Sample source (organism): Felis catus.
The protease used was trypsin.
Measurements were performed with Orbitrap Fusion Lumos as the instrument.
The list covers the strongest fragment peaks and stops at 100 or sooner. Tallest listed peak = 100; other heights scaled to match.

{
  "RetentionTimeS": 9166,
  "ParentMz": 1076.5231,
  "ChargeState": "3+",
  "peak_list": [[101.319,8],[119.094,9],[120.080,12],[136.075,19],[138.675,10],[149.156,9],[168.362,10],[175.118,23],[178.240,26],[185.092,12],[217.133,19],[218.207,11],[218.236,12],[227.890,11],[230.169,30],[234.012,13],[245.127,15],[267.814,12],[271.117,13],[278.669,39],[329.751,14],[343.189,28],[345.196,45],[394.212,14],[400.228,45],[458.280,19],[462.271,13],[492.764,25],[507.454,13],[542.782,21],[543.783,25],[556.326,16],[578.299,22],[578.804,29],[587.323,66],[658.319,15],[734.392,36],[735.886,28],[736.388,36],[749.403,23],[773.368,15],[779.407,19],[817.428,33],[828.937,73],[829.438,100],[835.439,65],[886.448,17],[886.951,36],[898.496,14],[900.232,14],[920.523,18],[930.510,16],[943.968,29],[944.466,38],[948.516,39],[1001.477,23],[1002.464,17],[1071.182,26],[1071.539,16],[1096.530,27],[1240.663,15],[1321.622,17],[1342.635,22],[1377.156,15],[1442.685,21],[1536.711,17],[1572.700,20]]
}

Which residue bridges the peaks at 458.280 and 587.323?
The interval measures 129.043 and matches glutamate (E), residue mass 129.043.

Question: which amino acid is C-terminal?
Arginine [R].

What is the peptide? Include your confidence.
(tmt)-DLEFTIYDDDDVSPFLEGLEERPQR
Certainty: 99%

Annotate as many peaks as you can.
* 120.080 = immonium F
* 136.075 = immonium Y
* 175.118 = y1+
* 185.092 = SP internal
* 217.133 = PF-CO internal
* 230.169 = intact tag
* 245.127 = PF internal
* 278.669 = y4++
* 343.189 = y5++
* 345.196 = b1+
* 400.228 = y3+
* 458.280 = b2+
* 492.764 = y8++
* 556.326 = y4+
* 587.323 = b3+
* 734.392 = b4+
* 735.886 = y12++
* 736.388 = y12++ M+1
* 779.407 = y13++
* 817.428 = b5-H2O+
* 828.937 = y14++
* 829.438 = y14++ M+1
* 835.439 = b5+
* 886.448 = y15++
* 886.951 = y15++ M+1
* 920.523 = a6+
* 930.510 = b6-H2O+
* 943.968 = y16++
* 944.466 = y16++ M+1
* 948.516 = b6+
* 1001.477 = y17++
* 1096.530 = y9-NH3+

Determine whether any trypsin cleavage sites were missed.
Zero missed sites.

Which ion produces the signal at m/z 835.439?
At m/z 835.439 the ion is b5+, which denotes the first 5 residues (DLEFT), charge 1+.